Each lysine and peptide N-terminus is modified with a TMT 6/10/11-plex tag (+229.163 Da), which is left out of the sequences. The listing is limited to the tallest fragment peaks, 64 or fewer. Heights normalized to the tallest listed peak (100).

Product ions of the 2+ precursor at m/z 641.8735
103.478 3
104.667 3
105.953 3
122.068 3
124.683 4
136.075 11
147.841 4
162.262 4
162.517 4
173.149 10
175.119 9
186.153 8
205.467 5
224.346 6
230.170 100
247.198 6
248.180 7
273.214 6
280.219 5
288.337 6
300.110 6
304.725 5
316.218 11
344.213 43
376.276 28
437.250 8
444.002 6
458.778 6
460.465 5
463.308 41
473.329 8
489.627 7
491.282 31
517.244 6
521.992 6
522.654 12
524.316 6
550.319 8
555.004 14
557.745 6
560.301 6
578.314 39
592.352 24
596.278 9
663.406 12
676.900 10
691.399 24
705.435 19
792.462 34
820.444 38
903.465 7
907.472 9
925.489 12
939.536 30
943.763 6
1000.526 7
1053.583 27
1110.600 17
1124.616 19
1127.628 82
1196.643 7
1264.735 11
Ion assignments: 230.170 intact tag, 316.218 a1, 344.213 b1, 376.276 y1, 463.308 y2, 491.282 b2, 550.319 a3, 560.301 b3-H2O, 578.314 b3, 592.352 y3, 663.406 a4, 691.399 b4, 705.435 y4, 792.462 y5, 820.444 b5, 907.472 b6, 939.536 y6
What it could be:
1. NFSLESK | 0.99
Mods: only the fixed ones; Explained intensity: 54%; Bonds covered: 6 of 6; Taxon: Canis lupus; Neutral mass: 1281.732 Da; Residues the ladder does not order: none

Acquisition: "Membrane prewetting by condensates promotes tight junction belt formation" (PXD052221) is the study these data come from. Sample source (organism): Canis lupus familiaris. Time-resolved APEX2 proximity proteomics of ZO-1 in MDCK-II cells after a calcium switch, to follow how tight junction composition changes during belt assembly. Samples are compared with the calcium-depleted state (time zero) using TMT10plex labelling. Sample details: strain: MDCK-II. For digestion, trypsin was used. Data acquired on Orbitrap Fusion Lumos.